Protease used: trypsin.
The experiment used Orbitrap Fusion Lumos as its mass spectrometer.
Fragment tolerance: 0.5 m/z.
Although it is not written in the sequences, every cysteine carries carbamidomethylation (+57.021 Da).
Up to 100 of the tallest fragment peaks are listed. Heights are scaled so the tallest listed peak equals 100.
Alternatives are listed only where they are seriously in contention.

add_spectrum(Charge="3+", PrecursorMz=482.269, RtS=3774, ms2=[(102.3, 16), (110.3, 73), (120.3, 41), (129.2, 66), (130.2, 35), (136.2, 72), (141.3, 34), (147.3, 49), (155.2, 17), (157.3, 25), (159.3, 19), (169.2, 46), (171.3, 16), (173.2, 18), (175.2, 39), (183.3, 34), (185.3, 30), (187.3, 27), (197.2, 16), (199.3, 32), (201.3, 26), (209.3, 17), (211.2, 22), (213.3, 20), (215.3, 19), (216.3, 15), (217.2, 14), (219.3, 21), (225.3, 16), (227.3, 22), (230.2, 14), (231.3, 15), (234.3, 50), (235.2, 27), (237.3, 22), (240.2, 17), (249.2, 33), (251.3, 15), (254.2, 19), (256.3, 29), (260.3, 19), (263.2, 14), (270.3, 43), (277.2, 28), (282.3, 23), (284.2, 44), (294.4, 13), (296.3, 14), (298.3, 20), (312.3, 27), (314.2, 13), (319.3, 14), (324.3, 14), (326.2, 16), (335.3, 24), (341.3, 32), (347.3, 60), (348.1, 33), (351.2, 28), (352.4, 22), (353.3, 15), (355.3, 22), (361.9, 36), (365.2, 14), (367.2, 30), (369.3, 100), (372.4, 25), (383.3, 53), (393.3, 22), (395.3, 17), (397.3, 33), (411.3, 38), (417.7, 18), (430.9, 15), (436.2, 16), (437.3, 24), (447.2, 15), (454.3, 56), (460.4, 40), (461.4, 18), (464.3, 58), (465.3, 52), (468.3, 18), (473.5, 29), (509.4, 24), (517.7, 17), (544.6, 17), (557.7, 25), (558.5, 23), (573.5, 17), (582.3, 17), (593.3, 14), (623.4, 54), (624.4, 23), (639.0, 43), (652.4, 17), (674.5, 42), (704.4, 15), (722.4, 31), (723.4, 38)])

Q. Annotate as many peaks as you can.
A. 110.3 = imm H | 141.3 = a2 | 147.3 = y1 | 169.2 = b2 | 254.2 = a3 | 260.3 = y2 | 282.3 = b3 | 361.9 = b7^2+ | 393.3 = b4-H2O | 397.3 = b8^2+ | 411.3 = b4 | 430.9 = y8^2+ | 468.3 = y4 | 582.3 = y11^2+ | 593.3 = b12^2+ | 639.0 = y12^2+ | 652.4 = y6 | 674.5 = y13^2+ | 722.4 = b7 | 723.4 = y7

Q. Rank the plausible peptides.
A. PALESSHALAHALK
ID confidence: confident
Lower-ranked matches: none

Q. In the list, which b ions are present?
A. b2, b3, b4, b7, b8 and b12.

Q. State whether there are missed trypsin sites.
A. No site was missed.